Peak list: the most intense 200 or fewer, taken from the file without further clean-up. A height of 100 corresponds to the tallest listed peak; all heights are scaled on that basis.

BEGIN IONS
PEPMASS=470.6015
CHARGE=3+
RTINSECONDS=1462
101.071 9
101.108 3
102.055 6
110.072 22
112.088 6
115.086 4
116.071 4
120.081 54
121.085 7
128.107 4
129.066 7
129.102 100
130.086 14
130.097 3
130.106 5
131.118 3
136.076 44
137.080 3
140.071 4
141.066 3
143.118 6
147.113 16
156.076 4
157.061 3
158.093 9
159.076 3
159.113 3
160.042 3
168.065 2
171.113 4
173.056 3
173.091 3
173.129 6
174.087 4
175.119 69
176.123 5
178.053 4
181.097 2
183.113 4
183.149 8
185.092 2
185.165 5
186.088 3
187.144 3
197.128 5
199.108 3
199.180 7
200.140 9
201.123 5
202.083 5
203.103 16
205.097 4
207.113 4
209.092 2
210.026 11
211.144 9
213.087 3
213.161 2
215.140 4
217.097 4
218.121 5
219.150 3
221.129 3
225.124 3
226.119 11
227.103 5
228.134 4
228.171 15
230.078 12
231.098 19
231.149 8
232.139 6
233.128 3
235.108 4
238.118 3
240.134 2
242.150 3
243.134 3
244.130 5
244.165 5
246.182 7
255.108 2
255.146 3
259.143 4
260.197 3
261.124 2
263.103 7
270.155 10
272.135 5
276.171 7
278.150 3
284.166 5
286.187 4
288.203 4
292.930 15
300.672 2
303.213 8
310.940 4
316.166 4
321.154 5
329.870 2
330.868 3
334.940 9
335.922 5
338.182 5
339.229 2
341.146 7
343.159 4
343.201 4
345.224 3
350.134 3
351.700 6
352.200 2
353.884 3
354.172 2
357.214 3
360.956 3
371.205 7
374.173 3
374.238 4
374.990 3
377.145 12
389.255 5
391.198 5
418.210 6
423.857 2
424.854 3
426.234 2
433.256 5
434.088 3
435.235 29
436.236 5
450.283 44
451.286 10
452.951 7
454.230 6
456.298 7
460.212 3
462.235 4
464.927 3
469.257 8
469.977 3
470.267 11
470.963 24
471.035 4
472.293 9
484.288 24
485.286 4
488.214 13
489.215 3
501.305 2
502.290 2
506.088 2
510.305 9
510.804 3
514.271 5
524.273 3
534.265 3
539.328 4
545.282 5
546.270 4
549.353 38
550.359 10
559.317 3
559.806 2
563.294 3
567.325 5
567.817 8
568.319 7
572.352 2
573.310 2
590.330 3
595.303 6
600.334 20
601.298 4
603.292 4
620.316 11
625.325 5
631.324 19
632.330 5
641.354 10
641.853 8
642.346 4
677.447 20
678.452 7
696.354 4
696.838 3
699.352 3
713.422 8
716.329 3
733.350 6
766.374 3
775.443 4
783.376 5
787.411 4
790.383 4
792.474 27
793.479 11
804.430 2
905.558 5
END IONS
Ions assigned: a(1) at 101.108 | R-NH3 immonium at 112.088 | F immonium at 120.081 | F immonium M+1 at 121.085 | y(1)-NH3 at 158.093 | y(1) at 175.119 | y(1) M+1 at 176.123 | b(2)-NH3 at 259.143 | b(2) at 276.171 | y(2)-NH3 at 286.187 | y(2) at 303.213 | y(5)++ at 339.229 | DNI internal at 343.159 | IDK internal at 357.214 | b(3)-NH3 at 374.173 | FDN internal at 377.145 | b(3) at 391.198 | y(3)-NH3 at 433.256 | y(3) at 450.283 | y(3) M+1 at 451.286 | precursor-NH3+++ at 464.927 | b(4)-NH3 at 488.214 | b(4)-NH3 M+1 at 489.215 | y(8)++ at 510.305 | y(8)++ M+1 at 510.804 | y(4) at 549.353 | y(4) M+1 at 550.359 | y(9)++ at 567.817 | y(9)++ M+1 at 568.319 | b(5)-NH3 at 601.298 | y(10)++ at 641.354 | y(10)++ M+1 at 641.853 | y(5) at 677.447 | y(5) M+1 at 678.452 | b(6)-NH3 at 716.329 | b(6) at 733.350 | y(6)-NH3 at 775.443 | y(6) at 792.474 | y(6) M+1 at 793.479 | y(7) at 905.558
ID: KFDNIDKVFKR [confident, 99%]
Calculated monoisotopic mass: 1408.7827 Da | Bond coverage: 10 of 10 | Stretches of unproven order: none

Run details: The specimen is from Homo sapiens. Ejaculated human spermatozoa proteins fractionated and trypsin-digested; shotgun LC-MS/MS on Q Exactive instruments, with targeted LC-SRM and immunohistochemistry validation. Sample details: material: ejaculated spermatozoa. The digest was prepared with trypsin. Precursors were fragmented using HCD.